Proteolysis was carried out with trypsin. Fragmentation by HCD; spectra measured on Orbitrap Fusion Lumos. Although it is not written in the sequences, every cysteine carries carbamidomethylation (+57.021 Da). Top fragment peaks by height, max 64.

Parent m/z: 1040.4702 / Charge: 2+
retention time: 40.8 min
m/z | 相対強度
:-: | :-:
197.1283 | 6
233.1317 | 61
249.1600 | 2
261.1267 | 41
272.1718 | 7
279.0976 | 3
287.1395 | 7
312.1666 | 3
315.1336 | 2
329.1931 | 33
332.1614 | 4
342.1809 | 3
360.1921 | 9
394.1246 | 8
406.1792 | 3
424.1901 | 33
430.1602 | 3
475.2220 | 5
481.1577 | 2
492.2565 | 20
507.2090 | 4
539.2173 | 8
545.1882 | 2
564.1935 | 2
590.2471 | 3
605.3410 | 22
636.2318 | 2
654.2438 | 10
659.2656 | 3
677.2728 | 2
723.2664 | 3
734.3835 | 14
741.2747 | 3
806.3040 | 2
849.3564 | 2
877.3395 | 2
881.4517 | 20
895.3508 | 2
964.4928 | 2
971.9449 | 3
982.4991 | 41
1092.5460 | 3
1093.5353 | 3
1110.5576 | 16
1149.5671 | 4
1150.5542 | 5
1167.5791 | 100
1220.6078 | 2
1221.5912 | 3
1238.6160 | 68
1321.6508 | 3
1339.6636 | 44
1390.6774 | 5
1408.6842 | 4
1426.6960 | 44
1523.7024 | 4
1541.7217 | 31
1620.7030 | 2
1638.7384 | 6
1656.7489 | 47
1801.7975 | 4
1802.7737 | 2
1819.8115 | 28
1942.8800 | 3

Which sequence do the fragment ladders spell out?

In neutral form, the 2+ precursor at m/z 1040.4702 has a mass of 2078.926 Da.

y ions: C-terminus first, starting mass water plus a proton (19.018):
y2 272.1718: +253.1540 = possibly P + R (order not shown)
y3 329.1931: +57.0213 = G
y4 492.2565: +163.0634 = Y
y5 605.3410: +113.0845 = L/I
y6 734.3835: +129.0425 = E
y7 881.4517: +147.0682 = F
y8 982.4991: +101.0474 = T
y9 1110.5576: +128.0585 = Q
y10 1167.5791: +57.0215 = G
y11 1238.6160: +71.0369 = A
y12 1339.6636: +101.0476 = T
y13 1426.6960: +87.0324 = S
y14 1541.7217: +115.0257 = D
y15 1656.7489: +115.0272 = D
y16 1819.8115: +163.0626 = Y
Taking the last y ion from MH+ leaves 260.12 = possibly L/I + M(+15.99), or P + Y (order not shown)

With a proton (1.007) as the starting point, the b ladder from the N-terminus reads:
b2 261.1267: +260.1194 = possibly L/I + M(+15.99), or P + Y (order not shown)
b3 424.1901: +163.0634 = Y
b4 539.2173: +115.0272 = D
b5 654.2438: +115.0265 = D
b6 741.2747: +87.0309 = S

Putting the steps together: (260.1194 Da)YDDSTAGQTFELYG(253.1540 Da). This is not a full sequence. Read L as L or I.

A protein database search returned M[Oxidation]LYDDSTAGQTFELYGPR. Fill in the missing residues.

The gap of 260.1194 is M[Oxidation]L, calculated 260.119.
The gap of 253.1540 is PR, calculated 253.154.
The peptide's calculated mass is 2078.926 Da.

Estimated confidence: 99%
Peak identities: 1167.5791 [y10], 1238.6160 [y11], 233.1317 [a2], 1656.7489 [y15], 1426.6960 [y13], 1339.6636 [y12], 982.4991 [y8], 261.1267 [b2], 424.1901 [b3], 329.1931 [y3], 1541.7217 [y14], 1819.8115 [y16], 605.3410 [y5], 492.2565 [y4], 881.4517 [y7], 1110.5576 [y9], 734.3835 [y6], 654.2438 [b5], 360.1921 [b3-CH4SO], 394.1246 [internal YDD], 539.2173 [b4], 272.1718 [y2], 1638.7384 [y15-H2O], 197.1283 [b2-CH4SO], 475.2220 [b4-CH4SO], 1150.5542 [y10-NH3], 1408.6842 [y13-H2O], 1149.5671 [y10-H2O], 1801.7975 [y16-H2O], 1523.7024 [y14-H2O], 507.2090 [internal LYDD], 312.1666 [y3-NH3], 1093.5353 [y9-NH3], 1321.6508 [y12-H2O], 279.0976 [internal YD], 1221.5912 [y11-NH3], 590.2471 [b5-CH4SO], 741.2747 [b6], 1092.5460 [y9-H2O], 723.2664 [b6-H2O], 406.1792 [b3-H2O], 1220.6078 [y11-H2O], 481.1577 [internal YDDS], 849.3564 [b8-CH4SO], 1802.7737 [y16-NH3], 636.2318 [b5-H2O], 964.4928 [y8-H2O], 895.3508 [b8-H2O], 677.2728 [b6-CH4SO]